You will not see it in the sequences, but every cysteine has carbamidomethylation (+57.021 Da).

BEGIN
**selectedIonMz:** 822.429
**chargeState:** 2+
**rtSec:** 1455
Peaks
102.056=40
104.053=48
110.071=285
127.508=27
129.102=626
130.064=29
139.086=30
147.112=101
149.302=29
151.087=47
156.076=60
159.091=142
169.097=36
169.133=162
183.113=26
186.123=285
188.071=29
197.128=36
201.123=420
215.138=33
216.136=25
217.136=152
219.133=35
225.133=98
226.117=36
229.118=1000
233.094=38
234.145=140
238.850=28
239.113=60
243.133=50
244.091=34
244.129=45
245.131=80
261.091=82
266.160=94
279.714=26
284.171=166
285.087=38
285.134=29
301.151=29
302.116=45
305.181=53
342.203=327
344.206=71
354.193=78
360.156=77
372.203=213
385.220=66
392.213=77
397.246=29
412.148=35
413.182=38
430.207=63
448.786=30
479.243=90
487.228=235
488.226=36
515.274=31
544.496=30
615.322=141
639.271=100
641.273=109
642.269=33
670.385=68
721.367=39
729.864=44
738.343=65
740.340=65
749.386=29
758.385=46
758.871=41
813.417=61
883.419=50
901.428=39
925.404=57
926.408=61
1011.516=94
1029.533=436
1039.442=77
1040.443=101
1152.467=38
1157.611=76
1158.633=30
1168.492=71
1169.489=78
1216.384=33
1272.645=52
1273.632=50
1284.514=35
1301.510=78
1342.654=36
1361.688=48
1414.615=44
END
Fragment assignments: 110.071: H immonium, 129.102: y1-H2O, 147.112: y1, 159.091: W immonium, 169.097: b2-NH3, 186.123: b2, 266.160: y2-H2O, 284.171: y2, 344.206: a3, 354.193: b3-H2O, 360.156: internal PFD, 372.203: b3, 385.220: y3, 430.207: internal KWD, 487.228: b4, 515.274: y9++, 615.322: b5, 670.385: y6, 721.367: y12-NH3++, 729.864: y12++, 749.386: b13++, 813.417: precursor-H2O++, 1011.516: y9-H2O, 1029.533: y9, 1157.611: y10, 1272.645: y11, 1342.654: b12-H2O
First choice: GKWDKPFDATLTHK
Match probability: 0.99
Modified residues: none; Molecular formula: C76H114N20O21

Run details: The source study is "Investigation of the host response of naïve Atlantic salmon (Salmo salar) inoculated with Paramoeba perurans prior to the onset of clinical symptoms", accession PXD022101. The sample was obtained from Salmo salar. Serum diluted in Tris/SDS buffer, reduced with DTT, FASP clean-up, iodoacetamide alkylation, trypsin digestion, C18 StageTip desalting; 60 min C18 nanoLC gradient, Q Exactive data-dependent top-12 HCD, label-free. Sample details: material: blood serum. Cleavage enzyme: trypsin. The measurements used Q Exactive as the mass spectrometer and HCD for fragmentation.